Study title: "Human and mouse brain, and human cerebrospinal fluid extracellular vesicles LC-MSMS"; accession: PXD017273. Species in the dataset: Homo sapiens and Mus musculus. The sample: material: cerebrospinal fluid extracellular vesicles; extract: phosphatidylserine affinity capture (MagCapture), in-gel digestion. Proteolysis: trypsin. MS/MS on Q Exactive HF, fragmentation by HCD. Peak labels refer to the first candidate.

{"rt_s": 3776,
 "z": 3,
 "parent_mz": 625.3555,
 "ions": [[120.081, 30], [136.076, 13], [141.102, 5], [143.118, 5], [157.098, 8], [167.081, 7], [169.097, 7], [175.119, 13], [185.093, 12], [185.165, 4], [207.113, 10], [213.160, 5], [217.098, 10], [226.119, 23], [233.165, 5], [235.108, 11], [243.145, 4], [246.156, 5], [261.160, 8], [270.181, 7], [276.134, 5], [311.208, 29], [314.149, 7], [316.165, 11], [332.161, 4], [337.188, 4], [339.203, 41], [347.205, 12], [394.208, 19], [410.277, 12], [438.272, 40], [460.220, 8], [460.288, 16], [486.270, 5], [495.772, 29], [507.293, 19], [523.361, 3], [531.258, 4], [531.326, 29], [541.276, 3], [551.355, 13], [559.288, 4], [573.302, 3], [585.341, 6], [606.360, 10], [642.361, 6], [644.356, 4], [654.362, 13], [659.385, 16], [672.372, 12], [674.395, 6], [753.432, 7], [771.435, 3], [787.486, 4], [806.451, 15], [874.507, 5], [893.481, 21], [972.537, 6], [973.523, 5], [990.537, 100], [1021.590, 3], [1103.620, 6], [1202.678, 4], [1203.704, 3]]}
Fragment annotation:
175.12 y1
246.16 y2
347.21 y3
460.29 y4
531.33 y5
659.39 y6
806.45 y7
893.48 y8
990.54 y9
495.77 y9++
1103.62 y10
1202.68 y11
235.11 b2
559.29 b6
672.37 b7
771.44 b8
642.36 y6-NH3
217.10 b2-H2O
316.17 b3-H2O
541.28 b6-H2O
654.36 b7-H2O
753.43 b8-H2O
207.11 a2
141.10 int(PA-CO)
157.10 int(PS-CO)
167.08 int(PS-H2O)
169.10 int(PA)
185.09 int(PS)
185.17 int(IV-CO)
213.16 int(IV)
226.12 int(PAG)
270.18 int(GIV)
276.13 int(FQ)
314.15 int(PSF-H2O)
332.16 int(PSF)
339.20 int(PAGI)
438.27 int(PAGIV)
460.22 int(PSFQ)
531.26 int(PSFQA)
551.36 int(PAGIVI)
120.08 imm(F)
Best hit: FSVPAGIVIPSFQALTAR (0.99)
Molecular formula: C88H140N22O23
Mass error: -0.8 ppm
Explained intensity: 76%
Source protein: Apolipoprotein B-100 (APOB, P04114)
Residues: 3869-3886
Species: Homo sapiens
Neutral mass: 1873.045 Da